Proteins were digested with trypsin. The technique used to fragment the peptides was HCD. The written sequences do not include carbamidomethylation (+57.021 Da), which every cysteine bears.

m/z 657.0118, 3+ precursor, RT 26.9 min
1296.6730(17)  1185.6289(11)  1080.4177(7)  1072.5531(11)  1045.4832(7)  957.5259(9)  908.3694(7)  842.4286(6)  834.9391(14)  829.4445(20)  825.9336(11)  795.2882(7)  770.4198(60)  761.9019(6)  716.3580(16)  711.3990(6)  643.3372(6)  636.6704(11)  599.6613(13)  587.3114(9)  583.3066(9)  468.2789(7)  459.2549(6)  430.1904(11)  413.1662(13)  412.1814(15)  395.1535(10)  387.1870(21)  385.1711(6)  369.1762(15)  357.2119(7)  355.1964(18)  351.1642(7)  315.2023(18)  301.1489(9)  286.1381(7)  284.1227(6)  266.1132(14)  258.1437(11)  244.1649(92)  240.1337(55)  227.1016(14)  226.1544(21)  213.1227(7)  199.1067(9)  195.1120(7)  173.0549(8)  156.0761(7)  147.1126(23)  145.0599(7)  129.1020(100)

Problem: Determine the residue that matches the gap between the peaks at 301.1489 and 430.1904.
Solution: gap=129.0415; residue=glutamate (E); residue mass=129.0426

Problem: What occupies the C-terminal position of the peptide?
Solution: That is lysine (K).

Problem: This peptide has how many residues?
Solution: Number of residues: 17.

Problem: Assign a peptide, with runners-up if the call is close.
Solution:
1. [Carbamyl]-EKEPEKLDKLENSAAPK (prob. 0.99)

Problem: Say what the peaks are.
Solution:
y1-H2O	129.1020
a1	145.0599
y1	147.1126
b1	173.0549
int EP-CO	199.1067
y2-H2O	226.1544
int EP	227.1016
int AAP	240.1337
y2	244.1649
int KE	258.1437
b2-NH3	284.1227
b2	301.1489
y3	315.2023
int KEP	355.1964
int KLD	357.2119
b3-H2O	412.1814
b3-NH3	413.1662
b3	430.1904
int PEKL	468.2789
int PEKLD	583.3066
y6	587.3114
y16+++	599.6613
int PEKLDK	711.3990
y7	716.3580
y14-NH3++	761.9019
y14++	770.4198
y15-H2O++	825.9336
y8	829.4445
y15++	834.9391
y9	957.5259
y10	1072.5531
y11	1185.6289